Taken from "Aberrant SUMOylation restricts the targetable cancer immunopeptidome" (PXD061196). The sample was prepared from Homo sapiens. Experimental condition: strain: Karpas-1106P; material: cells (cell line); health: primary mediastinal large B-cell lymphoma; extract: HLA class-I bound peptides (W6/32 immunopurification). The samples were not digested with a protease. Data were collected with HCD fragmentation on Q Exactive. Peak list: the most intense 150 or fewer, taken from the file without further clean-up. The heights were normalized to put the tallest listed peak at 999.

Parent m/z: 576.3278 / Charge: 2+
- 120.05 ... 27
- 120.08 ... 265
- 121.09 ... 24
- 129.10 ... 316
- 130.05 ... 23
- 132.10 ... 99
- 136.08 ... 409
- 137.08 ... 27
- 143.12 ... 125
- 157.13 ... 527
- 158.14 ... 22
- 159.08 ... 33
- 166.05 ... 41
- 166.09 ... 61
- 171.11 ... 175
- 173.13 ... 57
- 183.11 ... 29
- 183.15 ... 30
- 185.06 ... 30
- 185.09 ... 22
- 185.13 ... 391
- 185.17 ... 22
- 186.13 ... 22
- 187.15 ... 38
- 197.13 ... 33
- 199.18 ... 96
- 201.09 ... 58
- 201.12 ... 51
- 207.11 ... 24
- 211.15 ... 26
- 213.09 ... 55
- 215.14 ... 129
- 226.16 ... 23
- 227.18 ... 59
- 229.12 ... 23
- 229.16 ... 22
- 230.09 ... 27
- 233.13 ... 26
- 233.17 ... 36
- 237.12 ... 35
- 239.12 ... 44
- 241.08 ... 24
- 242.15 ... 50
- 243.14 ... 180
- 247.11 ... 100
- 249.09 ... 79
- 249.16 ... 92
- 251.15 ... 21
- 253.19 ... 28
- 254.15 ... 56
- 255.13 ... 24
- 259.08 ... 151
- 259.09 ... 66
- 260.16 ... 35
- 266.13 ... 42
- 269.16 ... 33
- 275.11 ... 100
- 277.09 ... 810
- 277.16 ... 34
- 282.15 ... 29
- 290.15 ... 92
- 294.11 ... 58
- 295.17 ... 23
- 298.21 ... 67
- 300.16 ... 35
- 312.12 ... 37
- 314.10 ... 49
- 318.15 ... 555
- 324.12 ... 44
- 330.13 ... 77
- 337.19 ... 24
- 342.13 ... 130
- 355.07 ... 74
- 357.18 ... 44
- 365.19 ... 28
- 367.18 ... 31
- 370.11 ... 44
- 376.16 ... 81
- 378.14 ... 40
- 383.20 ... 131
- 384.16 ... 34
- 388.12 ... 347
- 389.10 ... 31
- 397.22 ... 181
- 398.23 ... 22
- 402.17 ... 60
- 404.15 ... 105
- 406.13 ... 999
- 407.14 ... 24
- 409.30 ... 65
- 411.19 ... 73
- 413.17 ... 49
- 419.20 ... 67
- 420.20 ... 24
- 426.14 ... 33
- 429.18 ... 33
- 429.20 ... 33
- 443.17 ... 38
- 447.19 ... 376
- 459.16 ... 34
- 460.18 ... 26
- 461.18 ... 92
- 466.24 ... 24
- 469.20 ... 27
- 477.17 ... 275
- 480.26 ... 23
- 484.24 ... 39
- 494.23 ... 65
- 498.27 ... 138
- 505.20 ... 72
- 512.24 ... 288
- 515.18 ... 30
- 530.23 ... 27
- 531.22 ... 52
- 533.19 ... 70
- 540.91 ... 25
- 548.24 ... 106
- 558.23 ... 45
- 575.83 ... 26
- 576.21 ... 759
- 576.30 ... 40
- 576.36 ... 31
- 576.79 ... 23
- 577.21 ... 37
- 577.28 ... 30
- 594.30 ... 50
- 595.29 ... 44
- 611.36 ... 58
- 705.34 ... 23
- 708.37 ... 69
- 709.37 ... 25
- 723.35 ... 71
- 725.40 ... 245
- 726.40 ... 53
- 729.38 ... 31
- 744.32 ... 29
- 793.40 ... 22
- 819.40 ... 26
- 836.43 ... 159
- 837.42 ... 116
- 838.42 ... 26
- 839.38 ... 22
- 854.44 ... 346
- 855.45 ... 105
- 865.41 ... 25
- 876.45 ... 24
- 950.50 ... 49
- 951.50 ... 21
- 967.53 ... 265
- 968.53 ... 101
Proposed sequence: ALIENLTHQI
Assignment confidence: high
Competing matches: none found
Elemental formula: C51H86N14O16; Mass error: +5.6 ppm; Intensity explained: 24%; Source protein: Inositol hexakisphosphate and diphosphoinositol-pentakisphosphate kinase 1 (PPIP5K1, Q6PFW1); Location: 680-689; Taxon: Homo sapiens
Assigned peaks:
132.10: y1
157.13: a2
158.14: a2 M+1
185.13: b2
186.13: b2 M+1
242.15: y2-H2O
243.14: y2-NH3
260.16: y2
298.21: b3
357.18: int. IEN
367.18: int. THQ
397.22: y3
398.23: y3 M+1
480.26: y4-H2O
498.27: y4
611.36: y5
708.37: y6-NH3
709.37: y6-NH3 M+1
725.40: y6
726.40: y6 M+1
836.43: y7-H2O
837.42: y7-NH3
854.44: y7
855.45: y7 M+1
950.50: y8-NH3
951.50: y8-NH3 M+1
967.53: y8
968.53: y8 M+1